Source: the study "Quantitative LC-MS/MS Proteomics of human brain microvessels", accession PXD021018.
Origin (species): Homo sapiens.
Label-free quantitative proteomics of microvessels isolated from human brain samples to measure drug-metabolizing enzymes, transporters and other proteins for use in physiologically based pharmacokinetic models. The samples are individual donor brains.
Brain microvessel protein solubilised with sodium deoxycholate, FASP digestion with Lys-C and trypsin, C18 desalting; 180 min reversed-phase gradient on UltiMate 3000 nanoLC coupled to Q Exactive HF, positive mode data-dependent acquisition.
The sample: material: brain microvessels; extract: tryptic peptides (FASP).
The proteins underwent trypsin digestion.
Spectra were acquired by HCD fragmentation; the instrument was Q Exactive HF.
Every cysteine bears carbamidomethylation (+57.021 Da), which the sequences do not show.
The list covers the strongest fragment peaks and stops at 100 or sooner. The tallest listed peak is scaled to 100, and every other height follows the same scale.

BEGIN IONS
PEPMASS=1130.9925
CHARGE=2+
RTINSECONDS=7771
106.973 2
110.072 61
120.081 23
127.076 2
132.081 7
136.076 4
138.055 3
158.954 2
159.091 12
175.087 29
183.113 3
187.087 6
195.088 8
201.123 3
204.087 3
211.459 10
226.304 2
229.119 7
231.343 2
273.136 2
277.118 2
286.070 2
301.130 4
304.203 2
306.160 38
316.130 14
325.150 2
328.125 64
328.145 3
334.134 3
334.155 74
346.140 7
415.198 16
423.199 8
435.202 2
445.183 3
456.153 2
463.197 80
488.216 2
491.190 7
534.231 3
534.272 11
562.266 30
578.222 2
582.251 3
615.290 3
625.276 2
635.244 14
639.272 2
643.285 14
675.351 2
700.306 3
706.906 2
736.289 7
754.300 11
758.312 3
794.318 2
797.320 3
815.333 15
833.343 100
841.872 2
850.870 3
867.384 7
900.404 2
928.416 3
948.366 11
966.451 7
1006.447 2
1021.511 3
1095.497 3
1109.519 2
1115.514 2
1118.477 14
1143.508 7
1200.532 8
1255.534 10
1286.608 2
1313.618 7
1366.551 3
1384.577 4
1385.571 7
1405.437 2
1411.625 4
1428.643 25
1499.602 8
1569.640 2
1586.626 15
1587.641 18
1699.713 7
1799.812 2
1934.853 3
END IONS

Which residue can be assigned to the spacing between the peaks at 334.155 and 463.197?
The match is glutamate (E): gap 129.042, residue mass 129.043.

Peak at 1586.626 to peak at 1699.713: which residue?
Measured gap 113.087 versus residue mass 113.084: a match to leucine or isoleucine (L/I).

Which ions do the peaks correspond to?
833.343: y8, 463.197: b3, 334.155: b2, 328.125: y3, 110.072: immonium H, 306.160: a2, 562.266: b4, 1428.643: b12, 120.081: immonium F, 1587.641: y15 M+1, 415.198: internal-WEV, 815.333: y8-H2O, 1586.626: y15, 635.244: y6, 1118.477: y11, 643.285: internal-PTGSYH, 316.130: internal-WE, 159.091: immonium W, 948.366: y9, 534.272: a4, 1255.534: y12, 195.088: internal-HG, 423.199: internal-HGID, 1200.532: b10, 1499.602: y14, 1699.713: y16, 736.289: y7, 1143.508: b9, 1313.618: b11, 229.119: internal-EV, 491.190: y4, 301.130: internal-YH, 1384.577: y13, 136.076: immonium Y, 201.123: internal-IS, 183.113: internal-IS-H2O, 445.183: b3-H2O, 435.202: a3, 1006.447: b8, 1115.514: a9, 578.222: y5, 675.351: b5, 273.136: internal-YH-CO

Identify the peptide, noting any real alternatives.
1) FWEVISDEHGIDPTGSYHGD (firm)